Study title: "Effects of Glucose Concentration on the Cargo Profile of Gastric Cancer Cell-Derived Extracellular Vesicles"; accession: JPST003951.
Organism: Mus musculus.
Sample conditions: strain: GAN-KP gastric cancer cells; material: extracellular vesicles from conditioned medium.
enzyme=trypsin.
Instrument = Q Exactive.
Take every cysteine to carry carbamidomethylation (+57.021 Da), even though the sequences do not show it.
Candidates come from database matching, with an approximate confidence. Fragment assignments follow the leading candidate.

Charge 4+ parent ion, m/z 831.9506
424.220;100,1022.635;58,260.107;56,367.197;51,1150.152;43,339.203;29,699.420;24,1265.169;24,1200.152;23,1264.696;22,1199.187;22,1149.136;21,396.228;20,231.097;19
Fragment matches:
699.420: y_6
1022.635: y_9
1149.136: y_20++
367.197: b_4
424.220: b_5
339.203: a_4
260.107: internal MQ
Interpretation: (-17.03)-QAALGVMQM(+15.99)VEDTLIEHAHTKPLLPSQLVR
Certainty: unlikely
Could also be: (-17.03)-QAALGVM(+15.99)QMVEDTLIEHAHTKPLLPSQLVR (unlikely)
The site of the modification is ambiguous.